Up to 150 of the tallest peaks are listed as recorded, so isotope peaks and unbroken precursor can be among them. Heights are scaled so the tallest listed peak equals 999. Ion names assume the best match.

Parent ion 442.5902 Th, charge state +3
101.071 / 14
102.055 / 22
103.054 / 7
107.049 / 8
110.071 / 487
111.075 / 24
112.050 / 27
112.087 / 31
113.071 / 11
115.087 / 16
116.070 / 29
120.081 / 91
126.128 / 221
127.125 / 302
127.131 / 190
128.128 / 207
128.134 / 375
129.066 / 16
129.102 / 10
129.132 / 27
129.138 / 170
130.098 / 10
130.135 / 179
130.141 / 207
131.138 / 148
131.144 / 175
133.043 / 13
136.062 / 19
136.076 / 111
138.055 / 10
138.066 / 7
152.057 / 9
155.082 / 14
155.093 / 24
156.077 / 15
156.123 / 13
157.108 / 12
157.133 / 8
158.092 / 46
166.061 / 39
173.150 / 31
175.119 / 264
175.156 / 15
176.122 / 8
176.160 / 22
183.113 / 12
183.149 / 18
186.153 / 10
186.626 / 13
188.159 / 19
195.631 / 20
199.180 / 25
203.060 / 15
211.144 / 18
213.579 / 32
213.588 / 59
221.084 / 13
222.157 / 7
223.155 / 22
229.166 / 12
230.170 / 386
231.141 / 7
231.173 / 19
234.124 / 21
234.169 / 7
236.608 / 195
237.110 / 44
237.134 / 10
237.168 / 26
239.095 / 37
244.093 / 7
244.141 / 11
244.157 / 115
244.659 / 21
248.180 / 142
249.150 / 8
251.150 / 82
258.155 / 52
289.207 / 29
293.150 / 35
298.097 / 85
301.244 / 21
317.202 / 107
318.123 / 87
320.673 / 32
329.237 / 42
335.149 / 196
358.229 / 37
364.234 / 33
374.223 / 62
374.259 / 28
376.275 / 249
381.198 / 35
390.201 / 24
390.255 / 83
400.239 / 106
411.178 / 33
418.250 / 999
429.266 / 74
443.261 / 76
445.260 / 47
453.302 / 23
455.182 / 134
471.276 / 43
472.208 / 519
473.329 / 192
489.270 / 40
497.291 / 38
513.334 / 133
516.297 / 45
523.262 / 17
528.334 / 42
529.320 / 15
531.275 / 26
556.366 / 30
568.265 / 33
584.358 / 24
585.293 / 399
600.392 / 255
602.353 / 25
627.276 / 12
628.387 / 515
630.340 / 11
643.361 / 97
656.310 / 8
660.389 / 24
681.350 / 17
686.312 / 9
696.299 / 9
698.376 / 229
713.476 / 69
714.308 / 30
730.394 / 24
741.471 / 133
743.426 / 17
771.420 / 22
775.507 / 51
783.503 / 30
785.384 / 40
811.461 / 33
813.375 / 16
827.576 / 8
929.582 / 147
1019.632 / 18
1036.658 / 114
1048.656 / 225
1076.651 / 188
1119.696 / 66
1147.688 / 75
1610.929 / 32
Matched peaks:
y1 +R 175.119
y2 +C(+57.02) 335.149
y3 +H 472.208
y3^2+ 236.608
y4 +I 585.293
y4^2+ 293.150
y5 +L 698.376
y6 +L 811.461
b1 +(+229.16)-S 317.202
b2 +T 418.250
b4 +PL 628.387
b5 +L 741.471
y1-H2O 157.108
y1-NH3 158.092
y2-NH3 318.123
y3-NH3 455.182
y4-NH3 568.265
y5-NH3 681.350
b2-H2O 400.239
b3-H2O 497.291
a1 289.207
a2 390.255
a4 600.392
a5 713.476
int(PL-CO) 183.149
int(PL) 211.144
int(IH-CO) 223.155
int(IH) 251.150
int(HC(+57.02)) 298.097
int(LIH) 364.234
int(IHC(+57.02)) 411.178
immonium H 110.071
immonium R-NH3 112.087
immonium C(cam) 133.043
cleaved tag 230.170
reporter 126.128
reporter 127.125
reporter 127.131
reporter 128.128
reporter 128.134
reporter 129.132
reporter 129.138
reporter 130.135
reporter 130.141
reporter 131.138
reporter 131.144
immonium H 13C 111.075
y1 13C 176.122
cleaved tag 13C 231.173
y3^2+ 13C 237.110
Match: (+229.16)-STPLLIHC(+57.02)R
Probability correct: 0.99
Calculated mass: 1324.7488 Da; Cleavages seen: 8 of 8; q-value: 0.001; Species: Homo sapiens; Precursor neutral mass: 1324.749 Da

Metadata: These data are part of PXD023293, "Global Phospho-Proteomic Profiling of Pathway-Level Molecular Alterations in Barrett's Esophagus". Sample from Homo sapiens. Sample details: material: esophageal biopsy; multiplexed: Barrett's esophagus, paired adjacent normal and non-Barrett's control biopsies. Protease used: trypsin. The data come from Q Exactive HF-X. Fragments with a clear isotope pattern were recalculated as singly charged ions.